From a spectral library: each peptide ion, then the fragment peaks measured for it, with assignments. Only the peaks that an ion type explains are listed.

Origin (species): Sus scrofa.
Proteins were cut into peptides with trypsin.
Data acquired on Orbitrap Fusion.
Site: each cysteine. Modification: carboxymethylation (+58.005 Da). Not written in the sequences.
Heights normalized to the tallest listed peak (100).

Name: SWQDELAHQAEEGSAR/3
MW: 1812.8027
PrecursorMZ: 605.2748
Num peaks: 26
159.09 6 imm W
175.12 6 y1
244.09 3 int(QD)
246.12 69 a2
274.12 47 b2
358.16 3 int(DEL)
373.14 5 int(QDE)
390.21 10 y4
402.18 3 b3
492.73 20 y9^2+
519.25 11 y5
528.25 11 y10^2+
576.27 3 y11-NH3^2+
584.79 9 y11^2+
640.31 7 y12-H2O^2+
648.30 15 y6
649.31 16 y12^2+
698.31 5 y13-NH3^2+
706.82 55 y13^2+
719.33 25 y7
761.85 32 y14-H2O^2+
762.34 100 y14-NH3^2+
770.85 63 y14^2+
847.39 26 y8
984.45 23 y9
1055.48 13 y10
Probability: 99%